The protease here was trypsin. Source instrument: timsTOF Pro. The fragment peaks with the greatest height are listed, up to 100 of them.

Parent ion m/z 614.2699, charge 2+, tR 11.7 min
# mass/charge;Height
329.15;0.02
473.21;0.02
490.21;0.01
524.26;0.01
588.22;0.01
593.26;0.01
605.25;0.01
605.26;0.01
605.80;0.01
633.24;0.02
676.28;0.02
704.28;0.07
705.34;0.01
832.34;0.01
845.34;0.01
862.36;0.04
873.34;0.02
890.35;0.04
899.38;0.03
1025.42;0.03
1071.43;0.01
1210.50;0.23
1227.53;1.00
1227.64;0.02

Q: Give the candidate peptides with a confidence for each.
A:
1. RGDGSC(cam)AWYR | very high

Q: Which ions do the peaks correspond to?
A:
  329.15 b3
  473.21 b5
  524.26 y3
  605.25 a6
  605.26 parent-H2O²⁺
  633.24 b6
  676.28 a7
  704.28 b7
  862.36 a8
  873.34 b8-NH3
  890.35 b8
  899.38 y7
  1071.43 y9
  1227.53 parent